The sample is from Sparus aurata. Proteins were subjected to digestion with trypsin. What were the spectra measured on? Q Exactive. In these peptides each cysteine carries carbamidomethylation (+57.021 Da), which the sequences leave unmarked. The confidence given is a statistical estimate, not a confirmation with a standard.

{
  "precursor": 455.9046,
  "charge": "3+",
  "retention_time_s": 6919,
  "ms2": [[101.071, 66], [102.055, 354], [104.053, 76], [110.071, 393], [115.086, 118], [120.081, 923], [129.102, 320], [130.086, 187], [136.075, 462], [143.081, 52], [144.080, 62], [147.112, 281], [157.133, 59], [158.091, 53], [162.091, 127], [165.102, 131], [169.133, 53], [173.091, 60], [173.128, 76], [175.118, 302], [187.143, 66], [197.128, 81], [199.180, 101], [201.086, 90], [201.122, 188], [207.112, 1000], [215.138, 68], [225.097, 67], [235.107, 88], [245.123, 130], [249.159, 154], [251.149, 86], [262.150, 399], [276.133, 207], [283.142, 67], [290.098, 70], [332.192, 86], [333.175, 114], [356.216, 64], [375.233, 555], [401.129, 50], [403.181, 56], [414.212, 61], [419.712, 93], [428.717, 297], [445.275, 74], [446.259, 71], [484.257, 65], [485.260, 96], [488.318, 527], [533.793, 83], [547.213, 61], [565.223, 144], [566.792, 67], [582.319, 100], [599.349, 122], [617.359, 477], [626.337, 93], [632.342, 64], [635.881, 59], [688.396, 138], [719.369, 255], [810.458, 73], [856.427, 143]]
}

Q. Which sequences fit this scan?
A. FQSSDLAELISR, probability 0.99

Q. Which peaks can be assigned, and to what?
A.
mz,ion
175.118,y1 +R
262.150,y2 +S
375.233,y3 +I
488.318,y4 +L
617.359,y5 +E
688.396,y6 +A
276.133,b2 +FQ
565.223,b5 +SSD
158.091,y1-NH3
245.123,y2-NH3
599.349,y5-H2O
547.213,b5-H2O
290.098,SSD internal
356.216,ELI internal
403.181,SSDL internal
101.071,imm Q
102.055,imm E
120.081,imm F

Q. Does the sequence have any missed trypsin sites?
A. None present.

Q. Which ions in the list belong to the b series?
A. b2 and b5.

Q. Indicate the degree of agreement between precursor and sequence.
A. Error -1.2 ppm vs. calculated m/z 455.9051.